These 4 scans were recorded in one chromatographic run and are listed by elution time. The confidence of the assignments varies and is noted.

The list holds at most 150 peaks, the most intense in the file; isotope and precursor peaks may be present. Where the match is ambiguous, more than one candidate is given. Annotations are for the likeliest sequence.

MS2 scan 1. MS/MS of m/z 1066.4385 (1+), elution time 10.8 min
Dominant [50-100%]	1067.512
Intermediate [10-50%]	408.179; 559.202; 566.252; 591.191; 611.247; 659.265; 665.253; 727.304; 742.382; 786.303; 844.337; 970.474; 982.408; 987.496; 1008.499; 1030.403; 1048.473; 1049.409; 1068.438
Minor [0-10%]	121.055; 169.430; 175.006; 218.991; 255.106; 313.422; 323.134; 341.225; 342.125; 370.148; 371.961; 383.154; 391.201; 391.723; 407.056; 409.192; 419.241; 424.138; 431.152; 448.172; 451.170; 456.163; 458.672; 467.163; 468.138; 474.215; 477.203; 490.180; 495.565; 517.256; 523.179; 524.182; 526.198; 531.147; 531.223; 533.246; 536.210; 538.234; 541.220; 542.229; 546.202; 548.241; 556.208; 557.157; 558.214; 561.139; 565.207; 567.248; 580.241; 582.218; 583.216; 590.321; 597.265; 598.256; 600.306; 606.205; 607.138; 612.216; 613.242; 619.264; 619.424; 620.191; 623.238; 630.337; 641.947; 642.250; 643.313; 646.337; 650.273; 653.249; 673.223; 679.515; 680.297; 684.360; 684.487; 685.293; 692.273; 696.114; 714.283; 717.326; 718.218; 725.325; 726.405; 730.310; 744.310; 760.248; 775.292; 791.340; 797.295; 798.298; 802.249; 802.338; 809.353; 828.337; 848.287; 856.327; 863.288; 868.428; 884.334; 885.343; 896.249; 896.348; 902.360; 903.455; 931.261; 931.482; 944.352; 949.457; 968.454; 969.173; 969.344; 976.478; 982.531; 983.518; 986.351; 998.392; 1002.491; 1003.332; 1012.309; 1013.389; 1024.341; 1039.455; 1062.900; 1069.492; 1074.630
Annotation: {"408.179": "y(4)+", "548.241": "y(6)-H2O+", "558.214": "b(5)+", "566.252": "y(6)+", "567.248": "y(6)+ isotope", "642.250": "b(6)-NH3+", "659.265": "b(6)+", "680.297": "y(7)+", "730.310": "b(7)+", "791.340": "y(8)-NH3+", "844.337": "b(8)+", "884.334": "b(9)-NH3+", "885.343": "b(9)-NH3+ isotope", "1049.409": "p-NH3+"}
Proposed peptide: EEQNGTANGF
P(correct): 95%
Next best: none
Cleavages seen: 6 of 9

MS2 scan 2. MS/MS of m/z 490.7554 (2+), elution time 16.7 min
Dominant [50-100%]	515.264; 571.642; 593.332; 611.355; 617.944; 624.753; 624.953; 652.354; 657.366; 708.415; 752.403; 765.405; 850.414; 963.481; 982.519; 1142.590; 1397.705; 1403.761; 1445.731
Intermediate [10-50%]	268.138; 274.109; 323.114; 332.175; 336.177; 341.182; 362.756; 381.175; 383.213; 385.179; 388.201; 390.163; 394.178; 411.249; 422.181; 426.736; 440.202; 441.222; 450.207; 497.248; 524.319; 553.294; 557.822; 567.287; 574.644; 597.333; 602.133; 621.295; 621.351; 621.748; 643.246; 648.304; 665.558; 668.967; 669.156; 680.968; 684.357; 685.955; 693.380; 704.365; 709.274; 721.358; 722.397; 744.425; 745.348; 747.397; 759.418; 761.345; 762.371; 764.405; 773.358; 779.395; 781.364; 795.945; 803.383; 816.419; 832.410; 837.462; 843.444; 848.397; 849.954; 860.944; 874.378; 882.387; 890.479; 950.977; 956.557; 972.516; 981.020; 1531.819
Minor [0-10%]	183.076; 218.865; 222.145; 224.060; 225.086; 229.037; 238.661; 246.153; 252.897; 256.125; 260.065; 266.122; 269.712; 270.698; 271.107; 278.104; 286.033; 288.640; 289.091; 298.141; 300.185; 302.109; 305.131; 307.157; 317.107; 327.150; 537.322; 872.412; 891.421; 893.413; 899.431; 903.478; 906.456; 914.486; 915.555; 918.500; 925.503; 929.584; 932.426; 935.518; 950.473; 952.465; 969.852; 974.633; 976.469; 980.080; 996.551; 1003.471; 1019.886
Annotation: none
Proposed peptide: unidentified

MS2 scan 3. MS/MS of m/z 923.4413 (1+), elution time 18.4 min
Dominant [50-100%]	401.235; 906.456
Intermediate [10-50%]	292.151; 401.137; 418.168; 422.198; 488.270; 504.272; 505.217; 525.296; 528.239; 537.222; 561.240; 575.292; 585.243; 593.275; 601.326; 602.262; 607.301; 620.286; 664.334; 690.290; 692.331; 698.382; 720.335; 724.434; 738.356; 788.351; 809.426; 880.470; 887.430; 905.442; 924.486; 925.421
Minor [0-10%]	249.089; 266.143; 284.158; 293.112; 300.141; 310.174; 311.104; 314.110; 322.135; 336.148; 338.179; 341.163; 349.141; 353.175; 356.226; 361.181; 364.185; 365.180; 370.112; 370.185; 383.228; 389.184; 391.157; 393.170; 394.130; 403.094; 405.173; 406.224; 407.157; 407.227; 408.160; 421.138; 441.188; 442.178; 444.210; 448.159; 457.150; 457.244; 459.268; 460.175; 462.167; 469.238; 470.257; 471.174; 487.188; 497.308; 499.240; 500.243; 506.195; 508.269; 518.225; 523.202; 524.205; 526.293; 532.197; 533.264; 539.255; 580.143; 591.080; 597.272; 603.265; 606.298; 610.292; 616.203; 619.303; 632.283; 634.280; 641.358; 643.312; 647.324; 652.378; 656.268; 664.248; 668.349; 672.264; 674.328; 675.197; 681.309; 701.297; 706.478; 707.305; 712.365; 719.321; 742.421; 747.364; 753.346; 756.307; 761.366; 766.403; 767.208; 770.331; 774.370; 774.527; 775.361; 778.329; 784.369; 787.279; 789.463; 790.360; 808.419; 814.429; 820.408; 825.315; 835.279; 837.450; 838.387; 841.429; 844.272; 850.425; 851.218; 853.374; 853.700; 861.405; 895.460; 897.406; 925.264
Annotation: {"266.143": "internal-PSV-H2O", "284.158": "internal-PSV", "322.135": "internal-AYS", "349.141": "b(3)+", "383.228": "y(4)-H2O+", "401.235": "y(4)+", "418.168": "b(4)-H2O+", "470.257": "y(5)-H2O+", "488.270": "y(5)+", "505.217": "b(5)-H2O+", "506.195": "b(5)-NH3+", "523.202": "b(5)+", "575.292": "y(6)+", "602.262": "b(6)-H2O+", "603.265": "b(6)-H2O+ isotope", "620.286": "b(6)+", "690.290": "b(7)-NH3+", "707.305": "b(7)+", "720.335": "y(7)-H2O+", "738.356": "y(7)+", "788.351": "b(8)-H2O+", "809.426": "y(8)+", "905.442": "p-H2O+", "906.456": "p-NH3+"}
Proposed peptide: NAYSSPSVV
P(correct): 98%
Next best: none
Cleavages seen: 7 of 8

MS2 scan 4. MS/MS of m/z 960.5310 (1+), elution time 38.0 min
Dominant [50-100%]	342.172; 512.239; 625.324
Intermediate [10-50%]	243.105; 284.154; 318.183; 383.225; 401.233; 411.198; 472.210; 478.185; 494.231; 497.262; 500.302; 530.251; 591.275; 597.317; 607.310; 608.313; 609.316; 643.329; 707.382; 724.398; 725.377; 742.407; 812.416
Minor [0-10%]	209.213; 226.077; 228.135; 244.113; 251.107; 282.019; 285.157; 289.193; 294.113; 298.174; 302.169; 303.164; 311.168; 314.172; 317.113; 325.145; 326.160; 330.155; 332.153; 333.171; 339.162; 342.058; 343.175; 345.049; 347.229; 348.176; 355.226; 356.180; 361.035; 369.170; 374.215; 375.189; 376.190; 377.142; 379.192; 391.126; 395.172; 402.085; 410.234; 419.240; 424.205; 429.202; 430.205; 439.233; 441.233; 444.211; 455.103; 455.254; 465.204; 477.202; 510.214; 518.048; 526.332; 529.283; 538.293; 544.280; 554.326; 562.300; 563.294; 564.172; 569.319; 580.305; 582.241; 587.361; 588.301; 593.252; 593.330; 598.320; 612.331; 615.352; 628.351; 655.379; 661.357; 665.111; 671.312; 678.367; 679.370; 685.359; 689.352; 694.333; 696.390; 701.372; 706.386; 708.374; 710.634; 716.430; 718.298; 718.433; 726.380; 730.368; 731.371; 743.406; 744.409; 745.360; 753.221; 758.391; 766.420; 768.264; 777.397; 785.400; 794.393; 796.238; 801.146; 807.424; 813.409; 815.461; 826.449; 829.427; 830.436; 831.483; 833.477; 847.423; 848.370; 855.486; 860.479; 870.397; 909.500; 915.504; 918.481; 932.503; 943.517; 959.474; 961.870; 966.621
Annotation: {"243.105": "b(2)+", "244.113": "b(2)+ isotope", "284.154": "internal-STI-H2O", "285.157": "internal-STI-H2O isotope", "302.169": "internal-STI", "342.172": "b(3)+", "343.175": "b(3)+ isotope", "401.233": "internal-VSTI", "411.198": "b(4)-H2O+", "429.202": "b(4)+", "512.239": "b(5)-H2O+", "530.251": "b(5)+", "625.324": "b(6)-H2O+", "643.329": "b(6)+", "725.377": "b(7)-NH3+", "726.380": "b(7)-NH3+ isotope", "742.407": "b(7)+", "743.406": "b(7)+ isotope", "744.409": "b(7)+ 2nd isotope", "829.427": "b(8)+"}
Proposed peptide: NQVSTIVSL
P(correct): 95%
Next best: none
Cleavages seen: 7 of 8

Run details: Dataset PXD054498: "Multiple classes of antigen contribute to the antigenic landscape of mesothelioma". This sample is of Homo sapiens origin. Pleural effusion cells lysed; HLA class I complexes immunoprecipitated with W6/32 on Protein A resin, eluted with 10% acetic acid, filtered through a 5 kDa cutoff; Evosep One Whisper 20 SPD, timsTOF Pro 2 DDA with iRT peptides. Recorded for this sample: material: pleural effusion cells; clinical group: epithelioid malignant pleural mesothelioma; extract: HLA class I peptides (W6/32 immunoprecipitation). A protease was not used on the sample before the peptides were measured. Instrument = Bruker Daltonics timsTOF series.